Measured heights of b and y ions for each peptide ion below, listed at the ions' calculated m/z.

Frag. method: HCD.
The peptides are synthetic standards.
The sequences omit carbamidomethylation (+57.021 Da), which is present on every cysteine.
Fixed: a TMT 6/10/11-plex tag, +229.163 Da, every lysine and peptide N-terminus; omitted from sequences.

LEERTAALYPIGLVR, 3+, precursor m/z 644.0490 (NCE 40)
(1543.868 30) = b12
(1276.710 100) = b9
(1173.699 130) = y11
(1113.646 100) = b8
(1072.651 120) = y10
(1001.614 140) = y9
(1000.562 90) = b7
(930.577 150) = y8
(929.525 30) = b6
(878.514 90) = b14++
(828.980 70) = b13++
(817.493 230) = y7
(772.438 310) = b12++
(743.927 110) = b11++
(729.925 210) = y13++
(687.385 170) = b10++
(665.404 90) = y12++
(654.430 640) = y6
(638.859 480) = b9++
(601.339 110) = b3
(557.327 280) = b8++
(500.785 170) = b7++
(472.297 180) = b2
(465.266 60) = b6++
(444.293 240) = y4
(429.748 30) = b5++
(409.250 20) = y7++
(387.271 30) = y3
(379.224 120) = b4++
(343.254 430) = b1
(327.719 70) = y6++
(279.192 30) = y5++
(274.187 50) = y2
(175.119 1000) = y1

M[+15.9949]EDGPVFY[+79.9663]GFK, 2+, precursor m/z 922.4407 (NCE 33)
(1468.606 50) = b10
(1467.676 40) = y10
(1338.633 120) = y9
(1321.537 30) = b9
(1264.516 40) = b8
(1223.606 1000) = y8
(1166.585 180) = y7
(1069.532 60) = y6
(1021.486 60) = b7
(970.464 320) = y5
(874.418 100) = b6
(823.395 230) = y4
(678.297 110) = b4
(621.275 820) = b3
(583.796 20) = y7++
(580.366 350) = y3
(523.344 130) = y2
(506.248 120) = b2
(377.206 170) = b1
(376.276 490) = y1

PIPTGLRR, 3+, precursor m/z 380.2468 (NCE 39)
(812.510 30) = y7
(699.426 280) = y6
(695.429 40) = b5
(602.373 80) = y5
(501.326 90) = y4
(482.811 70) = b7++
(444.304 20) = y3
(440.307 1000) = b2
(406.759 40) = y7++
(350.217 500) = y6++
(331.220 30) = y2
(327.223 90) = b1
(301.690 20) = y5++
(251.166 50) = y4++
(222.656 20) = y3++
(175.119 740) = y1

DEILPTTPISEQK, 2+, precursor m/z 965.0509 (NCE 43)
(1229.694 70) = y9
(1132.641 10) = y8
(1031.593 20) = y7
(999.556 10) = b7
(930.546 180) = y6
(898.508 30) = b6
(833.493 20) = y5
(720.409 140) = y4
(700.408 220) = b4
(633.377 60) = y3
(587.324 480) = b3
(504.334 130) = y2
(474.240 1000) = b2
(376.276 150) = y1
(345.197 290) = b1